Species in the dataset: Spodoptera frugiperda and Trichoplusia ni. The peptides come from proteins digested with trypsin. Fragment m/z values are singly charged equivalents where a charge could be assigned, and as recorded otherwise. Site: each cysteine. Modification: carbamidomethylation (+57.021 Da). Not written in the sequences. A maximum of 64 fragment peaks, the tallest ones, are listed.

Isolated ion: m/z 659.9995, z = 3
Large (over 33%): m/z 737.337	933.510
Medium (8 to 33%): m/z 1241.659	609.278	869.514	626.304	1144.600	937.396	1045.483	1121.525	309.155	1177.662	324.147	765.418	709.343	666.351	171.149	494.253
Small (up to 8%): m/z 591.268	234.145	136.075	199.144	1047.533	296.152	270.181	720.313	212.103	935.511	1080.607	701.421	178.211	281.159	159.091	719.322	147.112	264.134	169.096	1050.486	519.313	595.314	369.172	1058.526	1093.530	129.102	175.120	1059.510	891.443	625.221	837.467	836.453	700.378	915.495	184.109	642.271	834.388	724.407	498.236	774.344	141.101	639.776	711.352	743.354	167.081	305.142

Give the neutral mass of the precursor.
Take the m/z, subtract 1.00728, multiply what remains by 3, and you get 1976.977 Da.

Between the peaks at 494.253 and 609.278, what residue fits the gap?
The distance between the peaks is 115.025, which fits the residue mass of aspartate (D), 115.027.

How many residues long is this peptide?
Length: 18 residues.

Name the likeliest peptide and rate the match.
HWGIDQPPNPAVM[Oxidation]TALSK, probability 0.99

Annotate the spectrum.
[(737.337, "b6"), (933.510, "y9"), (1241.659, "y12"), (609.278, "b5"), (869.514, "y9-64"), (1144.600, "y11"), (1045.483, "b9"), (309.155, "internal-PPN"), (1177.662, "y12-64"), (324.147, "b2"), (765.418, "y7"), (709.343, "a6"), (666.351, "y6"), (494.253, "b4"), (591.268, "b5-18"), (234.145, "y2"), (296.152, "a2"), (720.313, "b6-17"), (212.103, "internal-PN"), (1080.607, "y11-64"), (701.421, "y7-64"), (159.091, "immonium W"), (719.322, "b6-18"), (147.112, "y1"), (169.096, "internal-PA"), (519.313, "y5"), (369.172, "b6^2"), (129.102, "y1-18"), (836.453, "y8"), (915.495, "y9-18"), (184.109, "internal-PN-28"), (834.388, "b7"), (141.101, "internal-PA-28"), (305.142, "b5^2")]

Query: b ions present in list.
b2, b4, b5, b6, b7 and b9.

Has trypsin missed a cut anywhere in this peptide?
No missed cleavages.